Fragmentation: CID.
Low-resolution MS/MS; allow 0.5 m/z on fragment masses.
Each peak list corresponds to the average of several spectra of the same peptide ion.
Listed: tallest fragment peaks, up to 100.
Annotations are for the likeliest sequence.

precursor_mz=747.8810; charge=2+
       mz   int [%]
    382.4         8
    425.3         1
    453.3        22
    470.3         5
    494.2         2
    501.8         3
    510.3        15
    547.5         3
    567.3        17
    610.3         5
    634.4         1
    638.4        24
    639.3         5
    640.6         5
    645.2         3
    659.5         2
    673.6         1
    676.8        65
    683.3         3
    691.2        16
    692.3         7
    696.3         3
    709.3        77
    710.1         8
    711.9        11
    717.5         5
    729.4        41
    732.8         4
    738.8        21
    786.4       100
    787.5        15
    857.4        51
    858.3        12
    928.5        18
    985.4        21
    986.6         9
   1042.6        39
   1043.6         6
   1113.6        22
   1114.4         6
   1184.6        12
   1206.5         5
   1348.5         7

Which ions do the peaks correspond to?
m/z 786.4: y8
m/z 857.4: y9 +A
m/z 928.5: y10 +A
m/z 985.4: y11 +G
m/z 1042.6: y12 +G
m/z 1113.6: y13 +A
m/z 1184.6: y14 +A
m/z 676.8: y16²⁺ +PA
m/z 382.4: b5
m/z 453.3: b6 +A
m/z 510.3: b7 +G
m/z 567.3: b8 +G
m/z 638.4: b9 +A
m/z 709.3: b10 +A
m/z 1206.5: b15
m/z 425.3: a6
m/z 610.3: a9
m/z 738.8: parent-H2O²⁺
m/z 639.3: b9 iso1
m/z 787.5: y8 iso1
m/z 858.3: y9 iso1
m/z 986.6: y11 iso1
m/z 1043.6: y12 iso1
m/z 1114.4: y13 iso1

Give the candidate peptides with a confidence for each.
AAPAAAGGAAPAAEEAAK, secure, 99%

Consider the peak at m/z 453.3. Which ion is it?
The peak at m/z 453.3 is b6: the first 6 residues (AAPAAA), charge 1+.

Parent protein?
Large ribosomal subunit protein P2C (rpp203, O14317), residues 74 to 91.

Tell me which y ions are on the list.
y8, y9, y10, y11, y12, y13, y14 and y16.